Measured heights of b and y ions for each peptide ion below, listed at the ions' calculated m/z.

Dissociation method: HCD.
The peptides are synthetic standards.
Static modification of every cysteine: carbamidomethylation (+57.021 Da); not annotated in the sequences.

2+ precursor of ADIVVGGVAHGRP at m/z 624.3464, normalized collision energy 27
Mz:116.071, ab:20, ion:y1
Mz:187.071, ab:20, ion:b2
Mz:300.155, ab:589, ion:b3
Mz:329.193, ab:120, ion:y3
Mz:375.704, ab:70, ion:y8++
Mz:399.224, ab:569, ion:b4
Mz:425.238, ab:250, ion:y9++
Mz:466.252, ab:120, ion:y4
Mz:474.772, ab:250, ion:y10++
Mz:498.292, ab:140, ion:b5
Mz:531.314, ab:220, ion:y11++
Mz:537.289, ab:170, ion:y5
Mz:555.314, ab:30, ion:b6
Mz:566.815, ab:200, ion:b12++
Mz:588.828, ab:30, ion:y12++
Mz:612.335, ab:50, ion:b7
Mz:636.358, ab:50, ion:y6
Mz:693.379, ab:200, ion:y7
Mz:711.404, ab:40, ion:b8
Mz:750.401, ab:999, ion:y8
Mz:782.441, ab:30, ion:b9
Mz:849.469, ab:669, ion:y9
Mz:919.500, ab:50, ion:b10
Mz:948.537, ab:170, ion:y10

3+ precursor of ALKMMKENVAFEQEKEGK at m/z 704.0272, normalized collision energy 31
Mz:147.113, ab:180, ion:y1
Mz:185.128, ab:320, ion:b2
Mz:204.134, ab:579, ion:y2
Mz:313.223, ab:150, ion:b3
Mz:333.177, ab:320, ion:y3
Mz:359.690, ab:70, ion:y6++
Mz:424.211, ab:80, ion:y7++
Mz:444.264, ab:430, ion:b4
Mz:461.272, ab:390, ion:y4
Mz:473.746, ab:130, ion:b8++
Mz:497.746, ab:290, ion:y8++
Mz:523.280, ab:160, ion:b9++
Mz:533.264, ab:210, ion:y9++
Mz:558.799, ab:160, ion:b10++
Mz:575.304, ab:330, ion:b5
Mz:582.798, ab:110, ion:y10++
Mz:590.314, ab:370, ion:y5
Mz:632.333, ab:70, ion:b11++
Mz:639.820, ab:70, ion:y11++
Mz:696.854, ab:60, ion:b12++
Mz:703.399, ab:80, ion:b6
Mz:718.373, ab:450, ion:y6
Mz:768.389, ab:280, ion:y13++
Mz:825.405, ab:80, ion:b14++
Mz:832.442, ab:70, ion:b7
Mz:833.909, ab:430, ion:y14++
Mz:847.416, ab:709, ion:y7
Mz:899.429, ab:739, ion:y15++
Mz:946.485, ab:130, ion:b8
Mz:953.974, ab:80, ion:b16++
Mz:963.477, ab:500, ion:y16++
Mz:994.484, ab:999, ion:y8
Mz:1045.553, ab:100, ion:b9
Mz:1065.521, ab:859, ion:y9
Mz:1116.590, ab:120, ion:b10
Mz:1164.589, ab:120, ion:y10
Mz:1263.659, ab:30, ion:b11
Mz:1278.632, ab:70, ion:y11
Mz:1407.675, ab:90, ion:y12

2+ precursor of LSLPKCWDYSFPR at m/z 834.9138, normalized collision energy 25
Mz:175.119, ab:20, ion:y1
Mz:201.123, ab:40, ion:b2
Mz:272.172, ab:50, ion:y2
Mz:419.240, ab:20, ion:y3
Mz:506.272, ab:20, ion:y4
Mz:629.787, ab:50, ion:y9++
Mz:669.336, ab:160, ion:y5
Mz:678.314, ab:999, ion:y10++
Mz:699.386, ab:30, ion:b6
Mz:734.856, ab:210, ion:y11++
Mz:778.372, ab:90, ion:y12++
Mz:784.362, ab:50, ion:y6
Mz:970.442, ab:70, ion:y7
Mz:1000.492, ab:80, ion:b8
Mz:1130.472, ab:170, ion:y8
Mz:1258.567, ab:30, ion:y9
Mz:1355.620, ab:220, ion:y10

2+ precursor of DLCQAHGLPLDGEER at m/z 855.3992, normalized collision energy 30
Mz:175.119, ab:138, ion:y1
Mz:229.118, ab:86, ion:b2
Mz:304.162, ab:241, ion:y2
Mz:389.149, ab:172, ion:b3
Mz:490.226, ab:672, ion:y4
Mz:517.208, ab:86, ion:b4
Mz:561.781, ab:241, ion:y10++
Mz:588.245, ab:190, ion:b5
Mz:597.299, ab:52, ion:y11++
Mz:605.253, ab:86, ion:y5
Mz:661.328, ab:34, ion:y12++
Mz:718.337, ab:34, ion:y6
Mz:725.304, ab:190, ion:b6
Mz:741.344, ab:190, ion:y13++
Mz:782.325, ab:293, ion:b7
Mz:797.886, ab:138, ion:y14++
Mz:815.389, ab:999, ion:y7
Mz:895.409, ab:344, ion:b8
Mz:928.473, ab:190, ion:y8
Mz:985.495, ab:861, ion:y9
Mz:1105.546, ab:52, ion:b10
Mz:1122.554, ab:534, ion:y10
Mz:1193.591, ab:241, ion:y11
Mz:1220.573, ab:103, ion:b11
Mz:1321.650, ab:69, ion:y12
Mz:1406.637, ab:34, ion:b13

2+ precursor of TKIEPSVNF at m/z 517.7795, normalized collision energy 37
Mz:166.086, ab:999, ion:y1
Mz:230.150, ab:470, ion:b2
Mz:280.129, ab:440, ion:y2
Mz:285.168, ab:70, ion:b5++
Mz:328.684, ab:20, ion:b6++
Mz:343.234, ab:340, ion:b3
Mz:379.198, ab:60, ion:y3
Mz:472.277, ab:639, ion:b4
Mz:563.282, ab:210, ion:y5
Mz:569.329, ab:50, ion:b5
Mz:656.361, ab:370, ion:b6
Mz:755.430, ab:180, ion:b7
Mz:869.473, ab:90, ion:b8

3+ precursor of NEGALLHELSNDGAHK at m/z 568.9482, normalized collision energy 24
Mz:244.093, ab:190, ion:b2
Mz:301.114, ab:20, ion:b3
Mz:372.151, ab:20, ion:b4
Mz:412.230, ab:30, ion:y4
Mz:554.263, ab:60, ion:y10++
Mz:610.805, ab:70, ion:y11++
Mz:641.300, ab:20, ion:y6
Mz:667.347, ab:120, ion:y12++
Mz:702.865, ab:80, ion:y13++
Mz:728.332, ab:50, ion:y7
Mz:731.376, ab:999, ion:y14++
Mz:795.897, ab:100, ion:y15++
Mz:841.416, ab:20, ion:y8
Mz:970.459, ab:20, ion:y9
Mz:1107.518, ab:20, ion:y10

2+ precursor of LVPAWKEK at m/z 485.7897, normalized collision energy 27
Mz:213.160, ab:120, ion:b2
Mz:379.713, ab:999, ion:y6++
Mz:429.248, ab:20, ion:y7++
Mz:590.330, ab:40, ion:y4
Mz:661.367, ab:30, ion:y5
Mz:758.420, ab:390, ion:y6

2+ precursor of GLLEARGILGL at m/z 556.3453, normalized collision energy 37
Mz:132.102, ab:470, ion:y1
Mz:171.113, ab:529, ion:b2
Mz:189.123, ab:729, ion:y2
Mz:284.197, ab:120, ion:b3
Mz:302.207, ab:100, ion:y3
Mz:320.692, ab:20, ion:b6++
Mz:413.239, ab:20, ion:b4
Mz:628.414, ab:110, ion:y6
Mz:640.378, ab:320, ion:b6
Mz:697.399, ab:310, ion:b7
Mz:699.451, ab:619, ion:y7
Mz:810.483, ab:709, ion:b8
Mz:828.494, ab:999, ion:y8
Mz:923.567, ab:320, ion:b9
Mz:941.578, ab:649, ion:y9
Mz:980.589, ab:190, ion:b10